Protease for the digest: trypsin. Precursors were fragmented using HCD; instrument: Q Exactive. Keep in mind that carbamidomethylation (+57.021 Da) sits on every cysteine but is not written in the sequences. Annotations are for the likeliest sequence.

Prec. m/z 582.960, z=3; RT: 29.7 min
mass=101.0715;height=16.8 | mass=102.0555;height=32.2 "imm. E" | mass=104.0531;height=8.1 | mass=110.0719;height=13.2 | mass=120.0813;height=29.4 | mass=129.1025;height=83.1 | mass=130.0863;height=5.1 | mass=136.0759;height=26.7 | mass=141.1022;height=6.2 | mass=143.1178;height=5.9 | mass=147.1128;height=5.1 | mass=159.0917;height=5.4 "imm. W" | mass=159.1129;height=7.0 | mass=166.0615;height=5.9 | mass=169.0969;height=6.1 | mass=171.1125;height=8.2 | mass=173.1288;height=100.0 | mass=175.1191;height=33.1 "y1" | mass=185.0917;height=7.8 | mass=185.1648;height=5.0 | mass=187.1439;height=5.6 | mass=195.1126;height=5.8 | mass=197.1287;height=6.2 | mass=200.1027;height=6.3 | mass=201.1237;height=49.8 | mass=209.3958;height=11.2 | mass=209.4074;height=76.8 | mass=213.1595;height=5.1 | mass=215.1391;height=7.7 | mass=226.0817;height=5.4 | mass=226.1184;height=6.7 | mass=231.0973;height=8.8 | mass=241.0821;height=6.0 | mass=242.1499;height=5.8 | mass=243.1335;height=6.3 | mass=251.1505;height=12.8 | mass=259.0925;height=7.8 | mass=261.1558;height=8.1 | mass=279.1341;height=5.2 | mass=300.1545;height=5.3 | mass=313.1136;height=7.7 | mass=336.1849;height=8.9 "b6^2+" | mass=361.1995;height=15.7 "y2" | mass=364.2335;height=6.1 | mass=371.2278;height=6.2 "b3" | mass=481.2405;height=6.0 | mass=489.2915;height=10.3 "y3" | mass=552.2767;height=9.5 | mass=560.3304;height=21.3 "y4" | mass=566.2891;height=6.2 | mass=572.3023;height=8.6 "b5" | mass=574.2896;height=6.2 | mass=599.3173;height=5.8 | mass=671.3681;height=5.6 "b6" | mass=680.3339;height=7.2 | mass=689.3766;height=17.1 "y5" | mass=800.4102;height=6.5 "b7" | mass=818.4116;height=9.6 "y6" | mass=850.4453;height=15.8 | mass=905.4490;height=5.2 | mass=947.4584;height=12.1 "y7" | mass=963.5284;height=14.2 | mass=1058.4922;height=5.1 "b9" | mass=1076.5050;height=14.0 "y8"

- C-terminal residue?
  R, that is, arginine.

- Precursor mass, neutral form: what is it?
  1745.858 Da, from (m/z − 1.00728) × 3.

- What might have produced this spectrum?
  KLENSVEEEEAKWR
Estimated probability: 99%
Probably mixed in: TVIGLQAGYNK, 2+, precursor 582.33. Ions: 147.1128 is y1 | 201.1237 is b2 | 261.1558 is y2 | 481.2405 is y4 | 552.2767 is y5 | 680.3339 is y6 | 850.4453 is y8 | 963.5284 is y9